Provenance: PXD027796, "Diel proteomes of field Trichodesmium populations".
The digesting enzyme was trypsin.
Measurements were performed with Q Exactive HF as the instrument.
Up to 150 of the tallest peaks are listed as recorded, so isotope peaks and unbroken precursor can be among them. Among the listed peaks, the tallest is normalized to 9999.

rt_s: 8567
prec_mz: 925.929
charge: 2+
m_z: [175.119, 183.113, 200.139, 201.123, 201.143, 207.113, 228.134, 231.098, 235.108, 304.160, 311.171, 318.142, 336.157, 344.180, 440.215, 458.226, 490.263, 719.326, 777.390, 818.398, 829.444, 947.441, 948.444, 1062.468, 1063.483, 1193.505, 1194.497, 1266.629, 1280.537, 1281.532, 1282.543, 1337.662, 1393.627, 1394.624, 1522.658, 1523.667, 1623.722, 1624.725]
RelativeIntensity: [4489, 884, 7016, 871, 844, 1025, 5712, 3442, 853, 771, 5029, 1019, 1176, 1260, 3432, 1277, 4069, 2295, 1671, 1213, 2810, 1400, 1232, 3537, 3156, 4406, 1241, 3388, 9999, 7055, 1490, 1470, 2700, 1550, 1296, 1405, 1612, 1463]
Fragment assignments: 175.119 = y1 +R, 490.263 = y4 +SID, 719.326 = y6 +ND, 818.398 = y7 +V, 947.441 = y8 +E, 1062.468 = y9 +D, 1193.505 = y10 +M, 1280.537 = y11 +S, 1393.627 = y12 +I, 1522.658 = y13 +E, 1623.722 = y14 +T, 228.134 = b2 +NL, 458.226 = b4 +TE, 311.171 = b3-H2O, 440.215 = b4-H2O, 200.139 = a2, 183.113 = internal IS-H2O, 201.123 = internal IS, 231.098 = internal TE, 344.180 = internal LTE, 201.143 = a2 isotope, 948.444 = y8 isotope, 1281.532 = y11 isotope, 1282.543 = y11 2nd isotope, 1394.624 = y12 isotope, 1523.667 = y13 isotope, 1624.725 = y14 isotope
Rank 1: NLTEISMDEVNDSIDR (high)
PTMs: none
Chemical formula: C74H123N21O32S
Matched intensity: 81%
Residues whose order the peaks leave open: N1-L2, N11-D12, S13-D15